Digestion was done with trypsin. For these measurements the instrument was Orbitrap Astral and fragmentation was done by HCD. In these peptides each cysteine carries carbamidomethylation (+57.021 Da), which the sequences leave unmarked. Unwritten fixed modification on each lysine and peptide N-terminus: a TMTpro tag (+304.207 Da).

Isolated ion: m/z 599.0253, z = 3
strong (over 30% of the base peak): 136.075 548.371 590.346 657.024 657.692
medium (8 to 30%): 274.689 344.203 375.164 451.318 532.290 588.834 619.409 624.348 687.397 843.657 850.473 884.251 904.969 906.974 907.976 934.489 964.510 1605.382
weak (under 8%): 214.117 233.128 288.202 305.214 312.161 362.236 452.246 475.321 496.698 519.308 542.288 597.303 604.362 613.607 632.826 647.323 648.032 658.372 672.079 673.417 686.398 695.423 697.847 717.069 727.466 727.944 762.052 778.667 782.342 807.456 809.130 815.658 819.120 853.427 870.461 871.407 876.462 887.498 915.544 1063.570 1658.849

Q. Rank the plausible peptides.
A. GLDPYNVLAPK (99%)

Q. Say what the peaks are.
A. y1 451.32 | y2 548.37 | y2^2 274.69 | y3 619.41 | b1 362.24 | b2 475.32 | b3 590.35 | b4 687.40 | b5 850.47 | b6 964.51 | b7 1063.57 | NV internal 214.12 | PYN internal 375.16 | imm. Y 136.08 | intact tag 305.21

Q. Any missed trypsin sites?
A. None.

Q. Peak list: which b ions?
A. b1, b2, b3, b4, b5, b6 and b7.